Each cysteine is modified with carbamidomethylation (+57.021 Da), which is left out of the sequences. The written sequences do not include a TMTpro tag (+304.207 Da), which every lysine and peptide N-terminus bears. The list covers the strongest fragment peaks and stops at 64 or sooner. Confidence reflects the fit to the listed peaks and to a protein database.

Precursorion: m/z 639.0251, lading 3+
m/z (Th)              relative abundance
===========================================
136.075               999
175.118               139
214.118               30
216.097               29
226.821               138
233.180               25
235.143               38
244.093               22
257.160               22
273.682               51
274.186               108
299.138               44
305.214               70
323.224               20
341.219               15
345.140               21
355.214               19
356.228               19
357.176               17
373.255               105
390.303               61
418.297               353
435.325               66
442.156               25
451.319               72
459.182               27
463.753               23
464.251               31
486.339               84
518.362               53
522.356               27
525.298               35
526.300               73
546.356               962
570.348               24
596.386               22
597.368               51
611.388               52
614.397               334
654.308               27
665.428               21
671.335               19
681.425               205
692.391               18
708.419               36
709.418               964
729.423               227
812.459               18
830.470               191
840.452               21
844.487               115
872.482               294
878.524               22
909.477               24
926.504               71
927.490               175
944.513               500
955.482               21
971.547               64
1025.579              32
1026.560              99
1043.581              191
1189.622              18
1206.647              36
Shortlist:
1) LQYYVNTDQLVVR, secure, 99%
Modifications: only the fixed ones | Molecular formula: C81[13C]7H140N20[15N]2O25 | Calculated monoisotopic mass: 1914.0536 Da | Explained intensity: 88% | Backbone bonds with an ion: 12 of 12 | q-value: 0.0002 | Order not fixed by the main ion series: none
Ion assignments: 136.075 is imm(Y) | 175.118 is y1 | 214.118 is int VN | 216.097 is int NT | 244.093 is int DQ | 257.160 is y2-NH3 | 274.186 is y2 | 305.214 is intact tag | 341.219 is int QLV | 345.140 is int TDQ | 356.228 is y3-NH3 | 357.176 is int DQL | 373.255 is y3 | 390.303 is a1 | 418.297 is b1 | 459.182 is int NTDQ | 463.753 is y8-H2O++ | 464.251 is y8-NH3++ | 486.339 is y4 | 518.362 is a2 | 546.356 is b2 | 597.368 is y5-NH3 | 614.397 is y5 | 681.425 is a3 | 692.391 is b3-NH3 | 709.418 is b3 | 729.423 is y6 | 812.459 is y7-H2O | 830.470 is y7 | 844.487 is a4 | 872.482 is b4 | 926.504 is y8-H2O | 927.490 is y8-NH3 | 944.513 is y8 | 971.547 is b5 | 1025.579 is y9-H2O | 1026.560 is y9-NH3 | 1043.581 is y9 | 1189.622 is y10-NH3 | 1206.647 is y10

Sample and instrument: The digesting enzyme was trypsin. These spectra were measured on Orbitrap Fusion Lumos.